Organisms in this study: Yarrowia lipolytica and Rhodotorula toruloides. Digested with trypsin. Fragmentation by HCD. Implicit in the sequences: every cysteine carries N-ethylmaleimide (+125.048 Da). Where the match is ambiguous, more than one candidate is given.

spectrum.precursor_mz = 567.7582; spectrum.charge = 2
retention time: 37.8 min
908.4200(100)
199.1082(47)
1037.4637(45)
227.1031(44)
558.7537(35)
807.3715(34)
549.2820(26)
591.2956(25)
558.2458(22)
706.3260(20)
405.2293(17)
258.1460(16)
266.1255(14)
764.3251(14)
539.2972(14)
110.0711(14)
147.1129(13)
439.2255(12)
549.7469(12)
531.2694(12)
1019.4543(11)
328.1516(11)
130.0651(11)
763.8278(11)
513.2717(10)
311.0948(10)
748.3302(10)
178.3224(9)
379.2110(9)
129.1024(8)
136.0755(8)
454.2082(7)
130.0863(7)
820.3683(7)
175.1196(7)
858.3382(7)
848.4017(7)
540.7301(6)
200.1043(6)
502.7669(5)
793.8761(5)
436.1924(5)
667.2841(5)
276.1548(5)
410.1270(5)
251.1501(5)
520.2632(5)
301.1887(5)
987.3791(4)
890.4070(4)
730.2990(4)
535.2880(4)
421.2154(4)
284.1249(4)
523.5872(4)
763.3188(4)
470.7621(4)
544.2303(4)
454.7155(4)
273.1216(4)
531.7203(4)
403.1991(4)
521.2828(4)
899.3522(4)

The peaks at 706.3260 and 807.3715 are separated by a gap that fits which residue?
The interval measures 101.0455 and matches threonine (T), residue mass 101.0477.

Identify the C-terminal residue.
Arginine, i.e. R.

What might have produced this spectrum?
PETTDADVMR
Match probability: 99%
Lower-ranked matches: -

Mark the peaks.
* 175.1196 = y1
* 199.1082 = a2
* 227.1031 = b2
* 328.1516 = b3
* 405.2293 = y3
* 454.7155 = y8^2
* 520.2632 = y4
* 544.2303 = b5
* 558.7537 = p-18^2
* 591.2956 = y5
* 706.3260 = y6
* 730.2990 = b7
* 807.3715 = y7
* 890.4070 = y8-18
* 908.4200 = y8
* 1019.4543 = y9-18
* 1037.4637 = y9

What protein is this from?
RHTO0S23e00804g1_1 (RHTO0S_23e00804g, A0A061BQ01, Rhodotorula toruloides), residues 303 to 312; the same sequence is also encoded elsewhere (other genes: 1).